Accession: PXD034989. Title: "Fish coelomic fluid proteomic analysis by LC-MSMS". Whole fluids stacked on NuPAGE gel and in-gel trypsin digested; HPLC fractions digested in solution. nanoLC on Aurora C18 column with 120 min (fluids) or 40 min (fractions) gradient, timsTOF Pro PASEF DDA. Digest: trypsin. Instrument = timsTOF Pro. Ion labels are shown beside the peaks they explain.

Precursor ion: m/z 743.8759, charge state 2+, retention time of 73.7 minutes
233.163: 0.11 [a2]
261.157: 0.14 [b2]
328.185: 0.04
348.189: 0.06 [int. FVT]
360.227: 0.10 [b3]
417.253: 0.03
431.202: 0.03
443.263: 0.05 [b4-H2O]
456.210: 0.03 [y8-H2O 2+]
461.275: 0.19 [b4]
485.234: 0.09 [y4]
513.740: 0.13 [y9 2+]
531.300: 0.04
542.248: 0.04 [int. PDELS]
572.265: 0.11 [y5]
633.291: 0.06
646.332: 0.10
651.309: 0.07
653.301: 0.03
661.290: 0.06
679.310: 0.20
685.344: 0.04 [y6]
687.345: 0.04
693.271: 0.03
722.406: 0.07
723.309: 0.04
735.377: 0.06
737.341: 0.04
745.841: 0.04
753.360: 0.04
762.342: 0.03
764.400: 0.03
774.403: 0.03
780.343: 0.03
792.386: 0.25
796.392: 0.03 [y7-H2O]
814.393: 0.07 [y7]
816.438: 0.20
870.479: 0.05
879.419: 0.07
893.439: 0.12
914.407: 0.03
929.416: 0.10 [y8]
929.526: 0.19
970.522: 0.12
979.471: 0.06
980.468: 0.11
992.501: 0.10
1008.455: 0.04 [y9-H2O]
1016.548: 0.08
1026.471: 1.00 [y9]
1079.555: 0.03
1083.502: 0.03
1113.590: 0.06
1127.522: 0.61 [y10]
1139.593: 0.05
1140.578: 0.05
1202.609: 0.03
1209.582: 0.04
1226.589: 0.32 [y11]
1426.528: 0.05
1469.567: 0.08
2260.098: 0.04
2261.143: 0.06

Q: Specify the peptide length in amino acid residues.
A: It contains 13 residues.

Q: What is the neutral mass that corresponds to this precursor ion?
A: In daltons, 1485.737, from (m/z − 1.00728) × 2.

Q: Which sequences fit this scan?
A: {"LFVTPDELSHISE": 0.99}
Another precursor seems to contribute: GINADSLAVDWVAR [z=2] - 531.300 is y4; 646.332 is y5; 816.438 is y7; 1016.548 is y9; 1202.609 is y11